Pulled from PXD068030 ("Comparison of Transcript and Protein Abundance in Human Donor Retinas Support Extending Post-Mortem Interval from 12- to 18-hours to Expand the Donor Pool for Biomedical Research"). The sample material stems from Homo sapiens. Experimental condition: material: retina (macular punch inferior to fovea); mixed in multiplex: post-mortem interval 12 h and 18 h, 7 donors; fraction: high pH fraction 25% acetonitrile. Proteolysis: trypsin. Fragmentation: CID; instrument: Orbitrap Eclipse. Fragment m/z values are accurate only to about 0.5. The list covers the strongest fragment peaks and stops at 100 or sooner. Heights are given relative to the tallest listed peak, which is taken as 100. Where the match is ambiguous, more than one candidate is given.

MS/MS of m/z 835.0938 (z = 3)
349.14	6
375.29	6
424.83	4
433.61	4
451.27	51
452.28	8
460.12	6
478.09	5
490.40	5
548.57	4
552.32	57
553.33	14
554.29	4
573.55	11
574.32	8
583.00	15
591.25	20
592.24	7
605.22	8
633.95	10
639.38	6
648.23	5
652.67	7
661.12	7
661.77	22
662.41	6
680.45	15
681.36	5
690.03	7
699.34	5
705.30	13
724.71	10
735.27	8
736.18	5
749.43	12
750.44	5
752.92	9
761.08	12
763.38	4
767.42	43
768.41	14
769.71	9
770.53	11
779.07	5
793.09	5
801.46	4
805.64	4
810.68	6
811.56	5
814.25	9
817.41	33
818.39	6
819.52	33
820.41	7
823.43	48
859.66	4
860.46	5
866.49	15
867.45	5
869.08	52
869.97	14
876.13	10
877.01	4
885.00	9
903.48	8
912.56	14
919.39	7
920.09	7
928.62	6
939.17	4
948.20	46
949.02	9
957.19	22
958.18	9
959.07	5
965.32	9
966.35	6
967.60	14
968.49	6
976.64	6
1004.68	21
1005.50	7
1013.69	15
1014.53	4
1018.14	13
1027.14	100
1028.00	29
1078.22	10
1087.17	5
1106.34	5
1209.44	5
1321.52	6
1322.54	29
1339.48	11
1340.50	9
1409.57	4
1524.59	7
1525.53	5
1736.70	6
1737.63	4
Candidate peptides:
1. NDTFLGSTEC[Carbamidomethyl]TLGQIVSQTK[TMTpro] (prob. 0.99)
Mods: carbamidomethylation on C10 and a TMTpro tag on K20 | Calculated monoisotopic mass: 2502.2597 Da | Mass error: -0.0 ppm | Bond coverage: 14 of 19 | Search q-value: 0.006 | Species: Homo sapiens
What each peak is: y1 (451.27), y1 iso1 (452.28), b4-H2O (460.12), b4 (478.09), y6 2+ (490.40), y2 (552.32), y2 iso1 (553.33), y8 2+ (583.00), b5 (591.25), b5 iso1 (592.24), y9 2+ (639.38), b6 (648.23), b12-H2O 2+ or b12-NH3 2+ (661.77), y3-H2O (662.41), y3 (680.45), y3 iso1 (681.36), b7 (735.27), b7 iso1 (736.18), y4-H2O (749.43), y11-H2O 2+ (761.08), y4 (767.42), y4 iso1 (768.41), y11 2+ (769.71), b15 2+ (819.52), y5 (866.49), y5 iso1 (867.45), b16 2+ (869.08), y13-H2O 2+ (876.13), y13 2+ (885.00), b17-H2O 2+ (903.48), b17 2+ (912.56), y14 2+ (928.62), y15-H2O 2+ (948.20), y15 2+ (957.19), b9 (965.32), b9 iso1 (966.35), b18-H2O 2+ (967.60), b18 2+ (976.64), y16-H2O 2+ (1004.68), y16 2+ (1013.69), b19-H2O 2+ (1018.14), b19 2+ (1027.14), y17-H2O 2+ (1078.22), y17 2+ (1087.17), b11-NH3 (1209.44), b12-H2O (1321.52), b12-NH3 (1322.54), b12 (1339.48), b12 iso1 (1340.50), b14 (1524.59), b14 iso1 (1525.53), b16 (1736.70), b16 iso1 (1737.63)